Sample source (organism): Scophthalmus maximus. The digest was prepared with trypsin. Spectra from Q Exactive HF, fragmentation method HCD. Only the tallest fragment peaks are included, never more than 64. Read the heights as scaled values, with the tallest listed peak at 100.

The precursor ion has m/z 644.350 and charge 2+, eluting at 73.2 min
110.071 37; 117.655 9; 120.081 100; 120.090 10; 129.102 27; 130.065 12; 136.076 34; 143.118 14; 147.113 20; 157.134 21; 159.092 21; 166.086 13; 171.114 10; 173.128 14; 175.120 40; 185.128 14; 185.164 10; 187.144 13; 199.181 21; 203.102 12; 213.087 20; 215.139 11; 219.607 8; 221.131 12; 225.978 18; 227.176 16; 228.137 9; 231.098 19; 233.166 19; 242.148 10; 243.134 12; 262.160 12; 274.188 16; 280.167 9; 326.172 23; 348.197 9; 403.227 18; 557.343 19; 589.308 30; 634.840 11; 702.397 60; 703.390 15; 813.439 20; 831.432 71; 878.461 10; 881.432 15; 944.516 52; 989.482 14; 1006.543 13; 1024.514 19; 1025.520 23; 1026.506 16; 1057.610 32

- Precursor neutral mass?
  1286.685 Da [(m/z − 1.00728) × 2].

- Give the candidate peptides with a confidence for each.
  ETLLELWEVR (99%)

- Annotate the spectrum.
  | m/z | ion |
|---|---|
| 175.120 | y1+ |
| 274.188 | y2+ |
| 403.227 | y3+ |
| 589.308 | y4+ |
| 702.397 | y5+ |
| 831.432 | y6+ |
| 944.516 | y7+ |
| 1057.610 | y8+ |
| 231.098 | b2+ |
| 813.439 | y6-H2O+ |
| 213.087 | b2-H2O+ |
| 326.172 | b3-H2O+ |
| 203.102 | a2+ |
| 159.092 | imm W |

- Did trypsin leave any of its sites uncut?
  Zero missed sites.

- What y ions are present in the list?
  y1, y2, y3, y4, y5, y6, y7 and y8.

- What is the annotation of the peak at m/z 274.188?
  The ion y2+ accounts for m/z 274.188: the last 2 residues (VR), charge 1+.